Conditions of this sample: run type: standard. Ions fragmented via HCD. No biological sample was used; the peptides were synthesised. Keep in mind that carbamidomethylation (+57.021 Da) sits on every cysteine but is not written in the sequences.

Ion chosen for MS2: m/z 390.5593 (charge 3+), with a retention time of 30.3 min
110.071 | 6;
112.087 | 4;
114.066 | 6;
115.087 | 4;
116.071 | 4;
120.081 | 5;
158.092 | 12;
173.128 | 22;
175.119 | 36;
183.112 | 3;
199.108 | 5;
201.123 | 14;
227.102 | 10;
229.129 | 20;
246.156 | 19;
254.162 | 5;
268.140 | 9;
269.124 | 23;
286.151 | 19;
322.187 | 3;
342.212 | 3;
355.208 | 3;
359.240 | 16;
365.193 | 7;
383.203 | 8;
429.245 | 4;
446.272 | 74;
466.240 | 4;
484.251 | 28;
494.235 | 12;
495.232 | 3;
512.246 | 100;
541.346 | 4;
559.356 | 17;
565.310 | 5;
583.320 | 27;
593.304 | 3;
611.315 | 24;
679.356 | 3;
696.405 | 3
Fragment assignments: y1 175.119 | y2 246.156 | y3 359.240 | y4 446.272 | y5 559.356 | b2 286.151 | b3 383.203 | b4 512.246 | b5 611.315 | y1-NH3 158.092 | y2-NH3 229.129 | y3-NH3 342.212 | y4-NH3 429.245 | y5-H2O 541.346 | b2-H2O 268.140 | b2-NH3 269.124 | b3-H2O 365.193 | b4-H2O 494.235 | b5-H2O 593.304 | a3 355.208 | a4 484.251 | a5 583.320 | int(LS-CO) 173.128 | int(LS-H2O) 183.112 | int(PE-CO) 199.108 | int(LS) 201.123 | int(PE) 227.102 | int(RP) 254.162 | imm. R-NH3 112.087
Top candidate: ERPEVLSLAR
P(correct): 99%
Elemental formula: C50H88N16O16 | Calculated monoisotopic mass: 1168.6564 Da | Order taken from the database: E1-R2